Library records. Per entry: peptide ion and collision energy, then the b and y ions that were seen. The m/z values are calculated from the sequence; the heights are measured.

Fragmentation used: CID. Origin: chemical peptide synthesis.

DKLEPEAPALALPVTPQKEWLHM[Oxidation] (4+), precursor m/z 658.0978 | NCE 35
x=244.129 y=1 "b2";
x=287.143 y=1 "y6^3";
x=292.158 y=1 "b5^2";
x=303.112 y=1 "y2";
x=357.213 y=1 "b3";
x=362.180 y=1 "y8^3";
x=366.163 y=1 "y5^2";
x=392.198 y=1 "b7^2";
x=416.196 y=1 "y3";
x=428.885 y=1 "y10^3";
x=430.210 y=2 "y6^2";
x=461.236 y=9 "y11^3";
x=476.243 y=3 "b9^2";
x=486.256 y=4 "b4";
x=494.239 y=2 "y7^2";
x=532.785 y=6 "b10^2";
x=542.766 y=1 "y8^2";
x=560.304 y=2 "y14^3";
x=568.303 y=27 "b11^2";
x=583.309 y=17 "b5";
x=593.290 y=5 "y9^2";
x=616.334 y=12 "y16^3";
x=624.845 y=51 "b12^2";
x=633.691 y=3 "b18^3";
x=640.013 y=26 "y17^3";
x=673.372 y=1 "b13^2";
x=676.705 y=1 "b19^3";
x=683.028 y=1 "y18^3";
x=691.350 y=100 "y11^2";
x=712.351 y=3 "b6";
x=715.378 y=8 "y19^3";
x=731.318 y=1 "y5";
x=738.732 y=1 "b20^3";
x=747.892 y=12 "y12^2";
x=758.393 y=2 "y20^3";
x=773.430 y=2 "b15^2";
x=776.426 y=1 "b21^3";
x=783.388 y=31 "b7";
x=783.411 y=31 "y13^2";
x=796.087 y=1 "y21^3";
x=838.786 y=2 "y22^3";
x=839.953 y=6 "y14^2";
x=859.413 y=2 "y6";
x=875.471 y=3 "y15^2";
x=880.441 y=2 "b8";
x=923.998 y=4 "y16^2";
x=951.478 y=3 "b9";
x=959.516 y=1 "y17^2";
x=987.472 y=1 "y7";
x=1014.554 y=1 "b19^2";
x=1024.038 y=1 "y18^2";
x=1064.562 y=1 "b10";
x=1072.564 y=1 "y19^2";
x=1084.524 y=1 "y8";
x=1107.594 y=1 "b20^2";
x=1135.599 y=5 "b11";
x=1185.572 y=1 "y9";
x=1193.627 y=1 "y21^2";
x=1232.665 y=1 "b22^2";
x=1248.683 y=1 "b12";
x=1257.675 y=1 "y22^2";
x=1284.641 y=1 "y10";
x=1444.805 y=1 "b14"

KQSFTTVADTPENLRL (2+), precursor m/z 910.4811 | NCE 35
x=257.161 y=1 "b2";
x=288.203 y=2 "y2";
x=344.193 y=1 "b3";
x=401.287 y=3 "y3";
x=432.235 y=1 "b8^2";
x=479.254 y=1 "y8^2";
x=491.261 y=2 "b4";
x=515.330 y=7 "y4";
x=540.272 y=1 "b10^2";
x=564.306 y=1 "y10^2";
x=592.309 y=3 "b5";
x=644.373 y=1 "y5";
x=653.320 y=1 "b12^2";
x=665.354 y=1 "y12^2";
x=693.357 y=3 "b6";
x=710.341 y=1 "b13^2";
x=741.425 y=37 "y6";
x=782.404 y=1 "y14^2";
x=792.425 y=19 "b7";
x=842.473 y=100 "y7";
x=844.934 y=12 "b15^2";
x=846.434 y=8 "y15^2";
x=863.462 y=10 "b8";
x=957.500 y=26 "y8";
x=978.489 y=51 "b9";
x=1028.537 y=64 "y9";
x=1079.537 y=11 "b10";
x=1127.605 y=21 "y10";
x=1176.589 y=1 "b11";
x=1228.653 y=21 "y11";
x=1305.632 y=4 "b12";
x=1329.701 y=17 "y12";
x=1419.675 y=1 "b13";
x=1476.769 y=7 "y13";
x=1532.759 y=2 "b14";
x=1563.801 y=21 "y14";
x=1691.860 y=3 "y15"

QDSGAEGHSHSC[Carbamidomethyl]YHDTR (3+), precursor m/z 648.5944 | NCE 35
x=244.093 y=3 "b2";
x=264.630 y=1 "y4^2";
x=276.167 y=100 "y2";
x=331.125 y=1 "b3";
x=388.146 y=1 "b4";
x=391.194 y=2 "y3";
x=426.177 y=1 "y6^2";
x=459.183 y=1 "b5";
x=469.693 y=7 "y7^2";
x=528.253 y=4 "y4";
x=581.738 y=8 "y9^2";
x=588.226 y=1 "b6";
x=627.234 y=3 "b12^2";
x=650.268 y=1 "y10^2";
x=678.779 y=30 "y11^2";
x=691.316 y=2 "y5";
x=708.765 y=1 "b13^2";
x=743.300 y=12 "y12^2";
x=777.295 y=1 "b14^2";
x=778.818 y=4 "y13^2";
x=782.306 y=1 "b8";
x=807.329 y=11 "y14^2";
x=834.808 y=62 "b15^2";
x=850.845 y=54 "y15^2";
x=851.346 y=54 "y6";
x=869.338 y=1 "b9";
x=885.332 y=1 "b16^2";
x=908.359 y=6 "y16^2";
x=938.378 y=4 "y7";
x=1006.397 y=1 "b10";
x=1075.437 y=1 "y8";
x=1093.429 y=1 "b11";
x=1162.469 y=1 "y9"

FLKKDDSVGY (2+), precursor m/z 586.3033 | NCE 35
x=182.081 y=21 "y1";
x=239.103 y=59 "y2";
x=261.160 y=35 "b2";
x=338.171 y=7 "y3";
x=374.205 y=9 "b6^2";
x=389.255 y=6 "b3";
x=392.180 y=4 "y7^2";
x=417.721 y=4 "b7^2";
x=425.203 y=7 "y4";
x=456.227 y=50 "y8^2";
x=467.256 y=55 "b8^2";
x=495.766 y=72 "b9^2";
x=512.769 y=36 "y9^2";
x=517.350 y=9 "b4";
x=540.230 y=6 "y5";
x=632.377 y=12 "b5";
x=655.257 y=26 "y6";
x=747.404 y=43 "b6";
x=783.352 y=54 "y7";
x=834.436 y=18 "b7";
x=911.447 y=100 "y8";
x=933.504 y=78 "b8";
x=990.525 y=21 "b9";
x=1024.531 y=5 "y9"

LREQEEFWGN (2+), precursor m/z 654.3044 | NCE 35
x=190.082 y=4 "y2";
x=270.192 y=6 "b2";
x=376.162 y=36 "y3";
x=393.193 y=1 "b6^2";
x=399.235 y=3 "b3";
x=466.727 y=3 "b7^2";
x=523.230 y=26 "y4";
x=527.294 y=13 "b4";
x=559.767 y=81 "b8^2";
x=588.278 y=66 "b9^2";
x=597.762 y=2 "y9^2";
x=656.336 y=1 "b5";
x=781.315 y=4 "y6";
x=785.379 y=45 "b6";
x=909.374 y=2 "y7";
x=932.447 y=100 "b7";
x=1038.416 y=6 "y8";
x=1118.526 y=66 "b8";
x=1175.548 y=17 "b9";
x=1194.517 y=1 "y9"

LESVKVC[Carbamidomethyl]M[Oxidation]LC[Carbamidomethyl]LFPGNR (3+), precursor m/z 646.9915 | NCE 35
x=222.122 y=2 "y4^2";
x=243.134 y=9 "b2";
x=279.168 y=1 "b5^2";
x=289.162 y=1 "y2";
x=295.656 y=3 "y5^2";
x=330.166 y=2 "b3";
x=346.183 y=2 "y3";
x=352.198 y=1 "y6^2";
x=429.234 y=2 "b4";
x=432.213 y=4 "y7^2";
x=443.236 y=46 "y4";
x=482.236 y=3 "b8^2";
x=488.755 y=4 "y8^2";
x=538.778 y=7 "b9^2";
x=557.329 y=7 "b5";
x=562.273 y=7 "y9^2";
x=590.305 y=39 "y5";
x=618.793 y=52 "b10^2";
x=642.288 y=1 "y10^2";
x=656.398 y=3 "b6";
x=675.335 y=15 "b11^2";
x=691.823 y=4 "y11^2";
x=703.389 y=20 "y6";
x=748.869 y=26 "b12^2";
x=755.870 y=10 "y12^2";
x=797.396 y=1 "b13^2";
x=805.404 y=7 "y13^2";
x=816.428 y=5 "b7";
x=825.906 y=2 "b14^2";
x=848.920 y=100 "y14^2";
x=863.419 y=11 "y7";
x=882.928 y=1 "b15^2";
x=913.442 y=9 "y15^2";
x=963.464 y=3 "b8";
x=976.503 y=3 "y8";
x=1076.548 y=3 "b9";
x=1123.539 y=1 "y9";
x=1236.578 y=2 "b10";
x=1283.569 y=1 "y10";
x=1349.663 y=1 "b11";
x=1382.638 y=1 "y11";
x=1496.731 y=1 "b12"

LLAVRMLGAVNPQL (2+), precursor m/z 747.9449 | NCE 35
x=227.175 y=1 "b2";
x=260.160 y=2 "y2";
x=298.213 y=1 "b3";
x=357.213 y=35 "y3";
x=397.281 y=1 "b4";
x=399.257 y=1 "b7^2";
x=463.286 y=1 "b9^2";
x=471.256 y=51 "y4";
x=512.820 y=1 "b10^2";
x=553.382 y=3 "b5";
x=570.325 y=8 "y5";
x=599.342 y=1 "y11^2";
x=618.368 y=3 "b12^2";
x=634.861 y=3 "y12^2";
x=641.362 y=7 "y6";
x=682.398 y=22 "b13^2";
x=684.423 y=4 "b6";
x=691.403 y=1 "y13^2";
x=698.383 y=19 "y7";
x=797.507 y=23 "b7";
x=811.467 y=3 "y8";
x=854.528 y=11 "b8";
x=925.565 y=15 "b9";
x=942.508 y=2 "y9";
x=1024.634 y=100 "b10";
x=1098.609 y=2 "y10";
x=1138.677 y=60 "b11";
x=1197.677 y=1 "y11";
x=1235.729 y=1 "b12";
x=1268.714 y=1 "y12";
x=1363.788 y=1 "b13";
x=1381.798 y=1 "y13"

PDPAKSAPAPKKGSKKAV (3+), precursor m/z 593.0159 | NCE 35
x=189.123 y=1 "y2";
x=213.087 y=7 "b2";
x=255.140 y=1 "b5^2";
x=295.187 y=1 "y6^2";
x=310.140 y=1 "b3";
x=317.218 y=5 "y3";
x=359.235 y=3 "y7^2";
x=381.177 y=3 "b4";
x=418.219 y=1 "b9^2";
x=423.282 y=1 "y8^2";
x=445.313 y=2 "y4";
x=466.745 y=4 "b10^2";
x=471.808 y=12 "y9^2";
x=507.327 y=1 "y10^2";
x=509.272 y=2 "b5";
x=530.793 y=23 "b11^2";
x=532.345 y=2 "y5";
x=555.853 y=8 "y11^2";
x=623.351 y=3 "b13^2";
x=634.888 y=27 "y13^2";
x=667.341 y=1 "b7";
x=698.935 y=12 "y14^2";
x=717.462 y=10 "y7";
x=730.915 y=7 "b15^2";
x=734.454 y=9 "y15^2";
x=764.394 y=1 "b8";
x=782.980 y=100 "y16^2";
x=794.962 y=5 "b16^2";
x=830.481 y=1 "b17^2";
x=835.431 y=4 "b9";
x=840.494 y=5 "y17^2";
x=845.557 y=2 "y8";
x=932.484 y=1 "b10";
x=942.609 y=2 "y9";
x=1013.647 y=1 "y10";
x=1060.579 y=1 "b11";
x=1110.699 y=3 "y11";
x=1181.736 y=1 "y12";
x=1188.674 y=1 "b12";
x=1268.769 y=1 "y13";
x=1332.727 y=1 "b14"

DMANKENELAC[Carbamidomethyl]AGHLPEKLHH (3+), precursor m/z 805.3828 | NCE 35
x=247.075 y=2 "b2";
x=280.628 y=1 "b5^2";
x=293.136 y=1 "y2";
x=318.112 y=2 "b3";
x=332.182 y=1 "y5^2";
x=345.150 y=1 "b6^2";
x=380.709 y=1 "y6^2";
x=402.171 y=1 "b7^2";
x=406.220 y=2 "y3";
x=432.155 y=2 "b4";
x=437.251 y=1 "y7^2";
x=466.693 y=1 "b8^2";
x=505.780 y=2 "y8^2";
x=523.235 y=1 "b9^2";
x=534.291 y=7 "y9^2";
x=534.315 y=7 "y4";
x=558.753 y=1 "b10^2";
x=560.250 y=1 "b5";
x=569.809 y=1 "y10^2";
x=638.768 y=1 "b11^2";
x=649.825 y=5 "y11^2";
x=663.357 y=1 "y5";
x=674.287 y=1 "b12^2";
x=685.343 y=3 "y12^2";
x=689.292 y=4 "b6";
x=760.410 y=100 "y6";
x=771.327 y=17 "b14^2";
x=803.335 y=1 "b7";
x=806.407 y=1 "y14^2";
x=827.869 y=17 "b15^2";
x=863.428 y=15 "y15^2";
x=873.494 y=13 "y7";
x=876.396 y=1 "b16^2";
x=927.949 y=15 "y16^2";
x=932.378 y=6 "b8";
x=940.917 y=4 "b17^2";
x=991.997 y=8 "y17^2";
x=1004.964 y=5 "b18^2";
x=1010.553 y=4 "y8";
x=1045.462 y=3 "b9";
x=1049.018 y=15 "y18^2";
x=1061.506 y=14 "b19^2";
x=1067.574 y=7 "y9";
x=1084.537 y=12 "y19^2";
x=1116.499 y=12 "b10";
x=1130.036 y=46 "b20^2";
x=1138.612 y=7 "y10";
x=1276.530 y=2 "b11";
x=1298.642 y=1 "y11";
x=1347.567 y=2 "b12";
x=1369.679 y=1 "y12";
x=1404.588 y=4 "b13";
x=1482.763 y=1 "y13";
x=1541.647 y=1 "b14";
x=1611.806 y=1 "y14";
x=1654.731 y=2 "b15";
x=1725.849 y=1 "y15";
x=1751.784 y=1 "b16";
x=1880.827 y=1 "b17"